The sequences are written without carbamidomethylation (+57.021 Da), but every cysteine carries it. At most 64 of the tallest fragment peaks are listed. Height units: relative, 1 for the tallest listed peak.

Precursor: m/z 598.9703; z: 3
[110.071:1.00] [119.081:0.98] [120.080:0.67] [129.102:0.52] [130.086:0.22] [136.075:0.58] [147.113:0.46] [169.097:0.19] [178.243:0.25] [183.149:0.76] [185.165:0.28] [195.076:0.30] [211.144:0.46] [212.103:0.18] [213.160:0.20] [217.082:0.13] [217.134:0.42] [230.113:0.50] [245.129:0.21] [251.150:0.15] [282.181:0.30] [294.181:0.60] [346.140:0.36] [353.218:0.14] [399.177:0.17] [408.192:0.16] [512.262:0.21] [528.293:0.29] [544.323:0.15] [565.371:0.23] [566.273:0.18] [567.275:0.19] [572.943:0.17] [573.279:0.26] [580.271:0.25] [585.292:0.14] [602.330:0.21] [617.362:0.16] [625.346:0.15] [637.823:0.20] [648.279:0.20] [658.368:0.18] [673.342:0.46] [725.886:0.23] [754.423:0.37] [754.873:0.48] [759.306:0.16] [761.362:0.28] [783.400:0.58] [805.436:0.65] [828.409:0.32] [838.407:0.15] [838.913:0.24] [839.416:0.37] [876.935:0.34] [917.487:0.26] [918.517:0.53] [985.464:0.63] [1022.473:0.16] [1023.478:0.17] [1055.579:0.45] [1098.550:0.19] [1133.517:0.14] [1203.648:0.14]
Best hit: TQDTFFHIFNHLFK (99%)
Calculated monoisotopic mass: 1793.8889 Da
Precursor error: +0.1 ppm
Matched intensity: 40%
Order taken from the database: T1-Q2, T4-F6, H11-L12
Ions assigned: 147.113 y_1, 294.181 y_2, 544.323 y_4, 658.368 y_5, 805.436 y_6, 918.517 y_7, 1055.579 y_8, 528.293 y_8 2+, 725.886 y_11 2+, 783.400 y_12 2+, 230.113 b_2, 129.102 y_1-H2O, 130.086 y_1-NH3, 838.913 y_13-NH3 2+, 212.103 b_2-H2O, 399.177 internal-FNH, 512.262 internal-HIFN, 110.071 immonium H, 120.080 immonium F, 839.416 y_13-NH3 2+ iso1

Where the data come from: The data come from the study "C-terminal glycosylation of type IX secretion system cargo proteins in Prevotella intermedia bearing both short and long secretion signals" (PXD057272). The origin of the sample is Prevotella intermedia ATCC 25611 = DSM 20706. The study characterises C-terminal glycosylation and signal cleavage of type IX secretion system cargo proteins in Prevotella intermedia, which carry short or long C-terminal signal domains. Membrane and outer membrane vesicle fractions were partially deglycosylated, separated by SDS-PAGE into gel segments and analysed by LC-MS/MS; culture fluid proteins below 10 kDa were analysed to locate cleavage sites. Sample conditions: strain: ATCC 25611; medium: brain-heart infusion and tryptic soy broth with hemin, vitamin K and cysteine; time: 24 h growth. For digestion, trypsin was used. Source instrument: Orbitrap Fusion Lumos.